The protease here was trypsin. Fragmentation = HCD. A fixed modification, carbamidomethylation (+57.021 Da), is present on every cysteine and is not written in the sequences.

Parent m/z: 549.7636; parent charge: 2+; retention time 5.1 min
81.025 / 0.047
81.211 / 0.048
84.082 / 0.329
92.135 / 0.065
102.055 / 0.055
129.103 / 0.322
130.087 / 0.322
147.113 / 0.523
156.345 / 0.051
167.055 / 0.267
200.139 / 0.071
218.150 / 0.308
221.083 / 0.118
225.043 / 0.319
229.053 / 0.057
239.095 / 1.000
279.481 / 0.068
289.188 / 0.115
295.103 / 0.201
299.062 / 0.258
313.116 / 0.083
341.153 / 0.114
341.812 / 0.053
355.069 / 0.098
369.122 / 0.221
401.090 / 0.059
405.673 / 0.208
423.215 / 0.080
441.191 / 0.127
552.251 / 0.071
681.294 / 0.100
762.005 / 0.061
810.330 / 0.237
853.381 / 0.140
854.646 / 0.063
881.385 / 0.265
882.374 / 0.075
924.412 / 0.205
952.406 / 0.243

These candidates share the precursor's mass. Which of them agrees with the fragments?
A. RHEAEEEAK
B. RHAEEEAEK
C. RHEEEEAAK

The answer is C.

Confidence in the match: 99%
Fragment ions: 84.08 [immonium K-NH3], 102.06 [immonium E], 129.10 [y1-H2O], 130.09 [y1-NH3], 147.11 [y1], 200.14 [y2-H2O], 218.15 [y2], 289.19 [y3], 341.15 [b5²⁺], 405.67 [b6²⁺], 423.22 [b3], 441.19 [b7²⁺], 552.25 [b4], 681.29 [b5], 810.33 [b6], 853.38 [a7], 881.39 [b7], 924.41 [y8-H2O], 952.41 [b8]